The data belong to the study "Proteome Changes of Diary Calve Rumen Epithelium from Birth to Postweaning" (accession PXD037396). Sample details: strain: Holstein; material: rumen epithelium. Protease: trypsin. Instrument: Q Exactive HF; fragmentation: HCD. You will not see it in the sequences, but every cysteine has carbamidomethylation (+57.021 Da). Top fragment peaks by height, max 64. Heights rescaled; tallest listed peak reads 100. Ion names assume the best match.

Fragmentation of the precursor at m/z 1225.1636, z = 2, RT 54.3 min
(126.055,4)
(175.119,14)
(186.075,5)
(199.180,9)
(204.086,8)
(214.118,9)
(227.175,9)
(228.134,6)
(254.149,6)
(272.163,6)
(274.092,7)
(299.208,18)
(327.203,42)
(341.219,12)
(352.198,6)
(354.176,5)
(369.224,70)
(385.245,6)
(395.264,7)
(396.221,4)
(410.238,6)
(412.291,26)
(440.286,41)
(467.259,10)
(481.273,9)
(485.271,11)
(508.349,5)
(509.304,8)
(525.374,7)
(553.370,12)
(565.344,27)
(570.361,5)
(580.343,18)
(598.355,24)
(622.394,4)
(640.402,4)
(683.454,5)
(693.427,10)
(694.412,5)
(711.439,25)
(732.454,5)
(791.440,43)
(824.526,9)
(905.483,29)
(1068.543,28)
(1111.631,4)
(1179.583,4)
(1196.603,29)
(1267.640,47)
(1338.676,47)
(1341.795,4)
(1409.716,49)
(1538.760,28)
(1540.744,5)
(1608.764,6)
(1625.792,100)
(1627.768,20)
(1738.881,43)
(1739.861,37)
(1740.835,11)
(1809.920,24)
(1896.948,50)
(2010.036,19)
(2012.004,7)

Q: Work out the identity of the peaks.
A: y1 +R = 175.119 | y3 +PP = 369.224 | y5 +PV = 565.344 | y7 +PE = 791.440 | y8 +N = 905.483 | y9 +Y = 1068.543 | y10 +Q = 1196.603 | y11 +A = 1267.640 | y12 +A = 1338.676 | y13 +A = 1409.716 | y14 +E = 1538.760 | y15 +S = 1625.792 | y16 +I = 1738.881 | y17 +A = 1809.920 | y18 +S = 1896.948 | y19 +I = 2010.036 | b2 +IL = 227.175 | b4 +GG = 341.219 | b5 +V = 440.286 | b6 +I = 553.370 | b7 +S = 640.402 | b8 +A = 711.439 | b9 +I = 824.526 | b12 +SEA = 1111.631 | y3-NH3 = 352.198 | y10-NH3 = 1179.583 | y15-NH3 = 1608.764 | b7-H2O = 622.394 | b8-H2O = 693.427 | a2 = 199.180 | a5 = 412.291 | a6 = 525.374 | int(GGV) = 214.118 | int(LGG) = 228.134 | int(LGGV) = 327.203 | int(ISAI) = 385.245

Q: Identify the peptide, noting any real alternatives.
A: ILGGVISAISEAAAQYNPEPVPPR, probability 0.99

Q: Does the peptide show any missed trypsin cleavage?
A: No site was missed.

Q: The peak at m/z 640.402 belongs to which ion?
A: m/z 640.402 is assigned as b7, that is, the first 7 residues (ILGGVIS), charge 1+.